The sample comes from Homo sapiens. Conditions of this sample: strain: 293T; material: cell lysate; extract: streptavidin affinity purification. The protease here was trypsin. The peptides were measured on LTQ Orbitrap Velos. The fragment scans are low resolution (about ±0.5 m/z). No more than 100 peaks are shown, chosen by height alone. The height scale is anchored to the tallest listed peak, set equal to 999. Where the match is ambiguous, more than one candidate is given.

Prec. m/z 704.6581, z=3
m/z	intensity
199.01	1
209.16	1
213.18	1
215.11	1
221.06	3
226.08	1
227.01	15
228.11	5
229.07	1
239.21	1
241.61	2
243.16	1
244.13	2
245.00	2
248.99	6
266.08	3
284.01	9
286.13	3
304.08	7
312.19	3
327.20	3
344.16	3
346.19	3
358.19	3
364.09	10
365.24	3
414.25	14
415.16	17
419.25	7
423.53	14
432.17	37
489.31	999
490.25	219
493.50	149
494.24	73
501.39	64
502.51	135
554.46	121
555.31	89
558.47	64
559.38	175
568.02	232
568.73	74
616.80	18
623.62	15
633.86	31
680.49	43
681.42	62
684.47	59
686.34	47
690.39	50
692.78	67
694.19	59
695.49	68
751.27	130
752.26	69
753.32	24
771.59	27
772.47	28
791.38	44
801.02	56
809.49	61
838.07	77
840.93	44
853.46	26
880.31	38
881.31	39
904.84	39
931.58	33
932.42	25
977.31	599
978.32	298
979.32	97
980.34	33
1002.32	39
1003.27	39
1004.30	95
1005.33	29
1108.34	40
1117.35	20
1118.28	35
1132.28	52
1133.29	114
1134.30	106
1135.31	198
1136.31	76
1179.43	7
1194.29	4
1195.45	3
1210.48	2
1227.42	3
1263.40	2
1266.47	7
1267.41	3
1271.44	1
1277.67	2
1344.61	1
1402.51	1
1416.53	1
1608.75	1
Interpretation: (carb)-QHDFFKSAMPEGYVQER 50%; QHDFFK(carb)SAMPEGYVQER 30%
The fragments leave the site open.
Matched peaks under the best match:
- 489.31: y8 2+
- 977.31: y8
- 978.32: y8 13C
- 568.02: b9 2+
- 1135.31: b9
- 559.38: b9-H2O 2+
- 493.50: b8-H2O 2+
- 502.51: b8 2+
- 751.27: y6
- 554.46: y9 2+
- 1004.30: b8
- 1136.31: b9 13C
- 752.26: y6 13C
- 681.42: b11 2+
- 694.19: y5
- 840.93: b14 2+
- 791.38: b13 2+
- 1108.34: y9
- 904.84: b15 2+
- 880.31: y7
- 432.17: y3
- 633.86: y11 2+
- 1005.33: b8 13C
- 771.59: y13 2+